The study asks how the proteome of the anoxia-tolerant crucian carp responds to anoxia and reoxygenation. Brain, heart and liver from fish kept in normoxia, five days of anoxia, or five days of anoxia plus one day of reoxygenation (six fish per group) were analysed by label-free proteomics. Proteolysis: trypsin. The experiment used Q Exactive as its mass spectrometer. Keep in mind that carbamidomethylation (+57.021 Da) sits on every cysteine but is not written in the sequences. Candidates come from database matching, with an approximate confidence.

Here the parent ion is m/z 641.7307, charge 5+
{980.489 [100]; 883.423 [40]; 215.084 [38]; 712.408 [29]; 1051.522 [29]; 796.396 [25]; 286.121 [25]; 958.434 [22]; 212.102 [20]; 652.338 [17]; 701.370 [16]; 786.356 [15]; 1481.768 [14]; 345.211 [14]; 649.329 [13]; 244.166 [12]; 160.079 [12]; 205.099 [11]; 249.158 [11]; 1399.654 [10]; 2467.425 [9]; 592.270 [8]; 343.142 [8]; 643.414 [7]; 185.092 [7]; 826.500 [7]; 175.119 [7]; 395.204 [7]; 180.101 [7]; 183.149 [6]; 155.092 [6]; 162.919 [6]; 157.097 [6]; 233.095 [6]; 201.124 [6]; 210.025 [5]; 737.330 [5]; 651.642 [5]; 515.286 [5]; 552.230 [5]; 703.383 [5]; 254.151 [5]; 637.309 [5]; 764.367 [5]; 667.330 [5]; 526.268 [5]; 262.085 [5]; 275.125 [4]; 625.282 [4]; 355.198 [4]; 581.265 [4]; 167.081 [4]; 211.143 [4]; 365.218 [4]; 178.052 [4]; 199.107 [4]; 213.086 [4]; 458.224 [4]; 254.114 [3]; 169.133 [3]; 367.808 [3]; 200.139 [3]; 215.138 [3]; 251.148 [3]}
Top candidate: KALSDHHVYLEGTLLKPNMVTAGHSCPTK [90%]
Molecular formula: C140H226N40O42S2; Calculated mass: 3203.6220 Da; Error: -1.5 ppm; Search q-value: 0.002; Observed mass: 3203.617 Da
Explained peaks: 200.139 is b2+, 343.142 is PNM internal, 345.211 is y3+, 395.204 is b7++, 515.286 is b5+, 526.268 is b9++, 592.270 is y5+, 652.338 is b6+, 667.330 is b12-NH3++, 764.367 is y14++, 786.356 is y7+, 958.434 is y9+, 1051.522 is b9+, 1399.654 is y13+